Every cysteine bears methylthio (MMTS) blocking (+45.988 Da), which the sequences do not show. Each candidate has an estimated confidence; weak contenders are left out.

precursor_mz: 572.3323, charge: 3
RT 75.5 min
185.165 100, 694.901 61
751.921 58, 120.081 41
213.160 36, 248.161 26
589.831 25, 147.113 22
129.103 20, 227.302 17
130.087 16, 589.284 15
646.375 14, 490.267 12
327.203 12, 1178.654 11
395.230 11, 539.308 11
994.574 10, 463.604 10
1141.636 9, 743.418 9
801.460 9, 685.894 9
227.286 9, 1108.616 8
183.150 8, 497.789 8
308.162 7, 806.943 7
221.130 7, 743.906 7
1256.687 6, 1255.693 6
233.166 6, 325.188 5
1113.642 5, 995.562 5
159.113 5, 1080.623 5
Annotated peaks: 120.081 [immonium F], 129.103 [y1-H2O], 130.087 [y1-NH3], 147.113 [y1], 185.165 [a2], 213.160 [b2], 248.161 [y2], 325.188 [internal NPL], 327.203 [b3], 395.230 [y3], 463.604 [y13^3+], 539.308 [y10^2+], 589.831 [y11^2+], 646.375 [y12^2+], 685.894 [y13-H2O^2+], 694.901 [y13^2+], 751.921 [y14^2+], 801.460 [y15^2+], 1178.654 [y11]
Peptide matches: {"LVNPLTSRPTAGLFTK": "99%"}
Mods: none
Formula: C78H131N21O22
Bonds covered: 9 of 15
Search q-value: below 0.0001
Neutral mass: 1713.975 Da
Order not shown by the fragments: S7-L13

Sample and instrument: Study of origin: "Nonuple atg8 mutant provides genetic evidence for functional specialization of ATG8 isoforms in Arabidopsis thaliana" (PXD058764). organism=Arabidopsis thaliana. Sample conditions: strain: Col-0; material: seedlings, 7-day-old; extract: streptavidin pull-down of biotinylated proteins, on-bead trypsin digest. Digestion protease: trypsin. Spectra were acquired by HCD fragmentation; the instrument was Orbitrap Exploris 480.